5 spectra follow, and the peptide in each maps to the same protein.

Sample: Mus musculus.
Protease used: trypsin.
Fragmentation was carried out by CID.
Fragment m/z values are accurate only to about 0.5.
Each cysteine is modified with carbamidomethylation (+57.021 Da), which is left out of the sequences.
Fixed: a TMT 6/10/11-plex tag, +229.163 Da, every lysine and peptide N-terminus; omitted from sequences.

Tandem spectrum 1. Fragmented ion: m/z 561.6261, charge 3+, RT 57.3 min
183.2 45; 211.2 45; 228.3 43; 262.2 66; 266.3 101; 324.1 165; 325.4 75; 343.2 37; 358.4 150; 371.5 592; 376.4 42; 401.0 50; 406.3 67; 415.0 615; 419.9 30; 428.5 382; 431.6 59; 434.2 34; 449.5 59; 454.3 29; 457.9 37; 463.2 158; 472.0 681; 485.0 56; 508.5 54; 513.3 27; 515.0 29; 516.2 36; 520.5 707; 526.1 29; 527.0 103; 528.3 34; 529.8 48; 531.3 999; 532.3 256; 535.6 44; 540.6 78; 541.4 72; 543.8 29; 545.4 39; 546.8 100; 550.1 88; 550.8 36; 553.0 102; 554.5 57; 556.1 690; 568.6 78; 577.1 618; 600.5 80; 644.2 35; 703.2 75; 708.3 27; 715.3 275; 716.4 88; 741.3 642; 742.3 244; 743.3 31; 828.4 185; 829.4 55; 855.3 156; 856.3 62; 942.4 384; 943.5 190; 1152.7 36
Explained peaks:
434.2 y4
531.3 y5
266.3 y5++
644.2 y6
741.3 y7
371.5 y7++
855.3 y8
428.5 y8++
715.3 b4
358.4 b4++
828.4 b5
942.4 b6
472.0 b6++
520.5 b7++
577.1 b8++
454.3 b2-H2O
463.2 b6-H2O++ or b6-NH3++
532.3 y5 isotope
716.4 b4 isotope
742.3 y7 isotope
829.4 b5 isotope
856.3 y8 isotope
943.5 b6 isotope
Suggested sequence: NQQDLNPLPGDSR 0.99

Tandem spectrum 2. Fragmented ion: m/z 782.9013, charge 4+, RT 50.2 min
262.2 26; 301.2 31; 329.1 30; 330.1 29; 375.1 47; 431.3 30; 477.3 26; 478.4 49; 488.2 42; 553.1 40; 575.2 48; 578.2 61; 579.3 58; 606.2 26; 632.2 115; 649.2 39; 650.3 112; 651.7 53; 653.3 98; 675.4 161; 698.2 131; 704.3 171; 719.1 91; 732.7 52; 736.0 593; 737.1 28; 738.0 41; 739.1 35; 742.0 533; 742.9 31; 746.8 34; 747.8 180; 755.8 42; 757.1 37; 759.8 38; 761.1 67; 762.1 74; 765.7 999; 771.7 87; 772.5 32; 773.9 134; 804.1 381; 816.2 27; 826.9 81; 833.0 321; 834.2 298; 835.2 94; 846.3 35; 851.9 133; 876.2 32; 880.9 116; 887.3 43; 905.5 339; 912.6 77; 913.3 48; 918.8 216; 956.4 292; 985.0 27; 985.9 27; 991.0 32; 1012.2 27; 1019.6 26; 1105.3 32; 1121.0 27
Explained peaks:
262.2 y2
375.1 y3
488.2 y4
575.2 y5
632.2 y6
719.1 y7
905.5 y9
1105.3 y11
653.3 y13++
675.4 b13+++
704.3 b14+++
742.0 b15+++
765.7 b16+++
804.1 b17+++
851.9 b19+++
880.9 b20+++
918.8 b21+++
956.4 b22+++
887.3 y9-H2O
Suggested sequence: HHKPDEGLYQCEASLADSGSIISR 0.99

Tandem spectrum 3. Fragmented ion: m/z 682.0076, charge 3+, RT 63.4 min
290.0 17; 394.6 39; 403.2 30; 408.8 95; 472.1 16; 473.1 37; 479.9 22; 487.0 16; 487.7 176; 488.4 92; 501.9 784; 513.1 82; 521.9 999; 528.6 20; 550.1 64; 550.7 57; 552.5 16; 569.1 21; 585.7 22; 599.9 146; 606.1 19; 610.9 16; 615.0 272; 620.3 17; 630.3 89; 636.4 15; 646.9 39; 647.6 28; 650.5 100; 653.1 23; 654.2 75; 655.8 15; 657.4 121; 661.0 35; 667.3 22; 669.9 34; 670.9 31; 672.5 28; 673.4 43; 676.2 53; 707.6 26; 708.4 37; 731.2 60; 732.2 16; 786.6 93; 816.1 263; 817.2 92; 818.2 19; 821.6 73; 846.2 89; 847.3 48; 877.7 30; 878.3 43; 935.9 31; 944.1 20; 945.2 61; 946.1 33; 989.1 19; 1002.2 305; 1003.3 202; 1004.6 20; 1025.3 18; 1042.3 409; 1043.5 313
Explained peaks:
630.3 y5
731.2 y6
846.2 y7
473.1 y8++
1042.3 y9
521.9 y9++
615.0 y10++
653.1 b5
816.1 b6
408.8 b6++
1002.2 b7
501.9 b7++
550.1 b8++
599.9 b9++
657.4 b10++
707.6 b11++
877.7 b14++
513.1 y9-NH3++ or y9-H2O++
732.2 y6 isotope
817.2 b6 isotope
847.3 y7 isotope
1003.3 b7 isotope
Suggested sequence: HGDGGYWPVDTNLIDR 0.99

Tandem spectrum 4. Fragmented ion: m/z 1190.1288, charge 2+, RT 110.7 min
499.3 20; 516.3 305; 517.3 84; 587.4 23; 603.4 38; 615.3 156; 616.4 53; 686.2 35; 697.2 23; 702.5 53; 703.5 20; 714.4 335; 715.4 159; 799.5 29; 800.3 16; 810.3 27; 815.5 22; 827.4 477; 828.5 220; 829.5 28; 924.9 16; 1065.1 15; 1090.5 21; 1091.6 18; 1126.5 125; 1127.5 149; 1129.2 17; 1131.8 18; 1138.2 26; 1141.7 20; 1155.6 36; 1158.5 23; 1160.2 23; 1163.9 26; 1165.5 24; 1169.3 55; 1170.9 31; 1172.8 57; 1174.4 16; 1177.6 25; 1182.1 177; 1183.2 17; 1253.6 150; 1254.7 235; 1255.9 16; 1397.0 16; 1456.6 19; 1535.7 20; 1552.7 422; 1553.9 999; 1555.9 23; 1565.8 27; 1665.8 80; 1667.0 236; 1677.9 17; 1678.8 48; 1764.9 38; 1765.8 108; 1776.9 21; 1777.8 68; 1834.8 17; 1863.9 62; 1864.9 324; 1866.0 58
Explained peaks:
603.4 y6
702.5 y7
815.5 y8
1090.5 y10
1253.6 y11
1552.7 y14
1665.8 y15
1764.9 y16
1863.9 y17
516.3 b3
615.3 b4
714.4 b5
827.4 b6
1126.5 b9
1677.9 b13
1776.9 b14
1535.7 y14-NH3
499.3 b3-NH3
697.2 b5-NH3
810.3 b6-NH3
587.4 a4
686.2 a5
799.5 a6
1182.1 precursor-NH3++
517.3 b3 isotope
616.4 b4 isotope
703.5 y7 isotope
715.4 b5 isotope
828.5 b6 isotope
1091.6 y10 isotope
Suggested sequence: NGDVVIPSDYFQIVGGSNLR 0.99

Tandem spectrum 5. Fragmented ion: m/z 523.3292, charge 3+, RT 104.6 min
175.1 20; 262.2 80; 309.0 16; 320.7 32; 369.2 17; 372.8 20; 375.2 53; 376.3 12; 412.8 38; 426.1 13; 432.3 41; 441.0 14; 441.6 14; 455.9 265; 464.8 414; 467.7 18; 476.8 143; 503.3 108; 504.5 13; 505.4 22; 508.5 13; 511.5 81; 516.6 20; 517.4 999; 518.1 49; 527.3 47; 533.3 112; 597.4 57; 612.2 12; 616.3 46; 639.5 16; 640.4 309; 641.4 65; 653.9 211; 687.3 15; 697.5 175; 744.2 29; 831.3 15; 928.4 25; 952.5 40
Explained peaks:
262.2 y2
375.2 y3
503.3 y4
616.3 y5
744.2 y7
372.8 y7++
928.4 y9
464.8 y9++
527.3 b3
640.4 b4
320.7 b4++
412.8 b6++
952.5 b8
476.8 b8++
533.3 b9++
597.4 b10++
653.9 b11++
697.5 b12++
455.9 y9-H2O++
432.3 b7-H2O++
517.4 precursor-H2O+++
376.3 y3 isotope
504.5 y4 isotope
641.4 b4 isotope
Suggested sequence: VVVLPSGALQISR 0.99

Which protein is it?
Netrin receptor DCC (Dcc, P70211).

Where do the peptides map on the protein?
HHKPDEGLYQCEASLADSGSIISR (107-130), NQQDLNPLPGDSR (176-188), VVVLPSGALQISR (189-201), NGDVVIPSDYFQIVGGSNLR (367-386), HGDGGYWPVDTNLIDR (1057-1072).

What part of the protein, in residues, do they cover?
86 out of 1447 residues (6%).